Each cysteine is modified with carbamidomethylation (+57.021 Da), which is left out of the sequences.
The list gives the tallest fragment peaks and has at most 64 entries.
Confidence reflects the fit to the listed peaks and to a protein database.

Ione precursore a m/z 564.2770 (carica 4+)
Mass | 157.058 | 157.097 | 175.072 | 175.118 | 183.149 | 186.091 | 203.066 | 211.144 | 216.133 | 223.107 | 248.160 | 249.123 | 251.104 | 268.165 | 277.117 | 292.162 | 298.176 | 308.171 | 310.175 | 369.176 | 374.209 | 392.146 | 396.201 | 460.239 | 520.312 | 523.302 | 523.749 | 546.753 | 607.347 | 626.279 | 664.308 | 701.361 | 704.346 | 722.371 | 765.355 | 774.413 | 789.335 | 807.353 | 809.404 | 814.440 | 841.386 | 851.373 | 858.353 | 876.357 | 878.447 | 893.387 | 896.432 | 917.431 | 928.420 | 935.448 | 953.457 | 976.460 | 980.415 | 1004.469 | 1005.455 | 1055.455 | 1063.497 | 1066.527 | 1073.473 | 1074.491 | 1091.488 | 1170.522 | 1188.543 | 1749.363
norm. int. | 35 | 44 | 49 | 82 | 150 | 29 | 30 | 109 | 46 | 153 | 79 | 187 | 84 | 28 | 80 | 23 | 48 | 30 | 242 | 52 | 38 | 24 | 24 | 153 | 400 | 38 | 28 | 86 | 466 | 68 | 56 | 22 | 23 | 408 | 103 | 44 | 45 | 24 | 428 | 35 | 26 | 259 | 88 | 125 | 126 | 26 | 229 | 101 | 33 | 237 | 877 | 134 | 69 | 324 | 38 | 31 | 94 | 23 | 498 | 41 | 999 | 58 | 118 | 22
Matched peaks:
  310.175 y2
  520.312 y4
  607.347 y5
  722.371 y6
  809.404 y7
  896.432 y8
  953.457 y9
  1066.527 y10
  216.133 b2
  523.302 b5
  841.386 b8
  1004.469 b9
  1091.488 b10
  1188.543 b11
  396.201 y7-H2O 2+
  935.448 y9-H2O
  1073.473 b10-H2O
  1170.522 b11-H2O
  976.460 a9
  1063.497 a10
  175.072 int SS
  183.149 int PL-CO
  203.066 int SD
  211.144 int PL
  223.107 int YS-CO
  251.104 int YS
  268.165 int PLG
  298.176 int SPL
  308.171 int GIH
  374.209 int PLY
Peptide candidates:
  SKGIHCTGYSPLGSSDSPLYK, 0.99
Chemical formula: C98H152N26O33S
Calculated monoisotopic mass: 2253.0736 Da
Backbone bonds with an ion: 13 of 20
Protein: NADP-dependent oxidoreductase domain-containing protein (SMACR_01090, A0A8S8ZGU4)
Taxon: Sordaria macrospora
Precursor neutral mass: 2253.079 Da
Residues whose order the peaks leave open: S1-K2, G3-H5, C6-G8, P18-L19, Y20-K21

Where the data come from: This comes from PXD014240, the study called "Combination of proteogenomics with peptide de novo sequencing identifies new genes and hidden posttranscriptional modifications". The biological source of the sample is Sordaria macrospora. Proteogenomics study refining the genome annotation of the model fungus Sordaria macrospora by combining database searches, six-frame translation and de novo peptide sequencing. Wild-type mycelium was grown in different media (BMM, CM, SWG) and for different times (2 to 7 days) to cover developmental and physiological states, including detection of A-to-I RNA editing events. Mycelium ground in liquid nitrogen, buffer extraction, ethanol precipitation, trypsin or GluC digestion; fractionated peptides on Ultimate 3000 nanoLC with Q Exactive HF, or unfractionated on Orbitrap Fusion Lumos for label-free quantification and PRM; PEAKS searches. Conditions of this sample: strain: R19027 (wild type); genotype: wild type; genome: PRJNA391581; material: mycelium; time: 7 days; medium: BMM liquid medium; method: trypsin digestion, pH 8. The sample was digested using trypsin.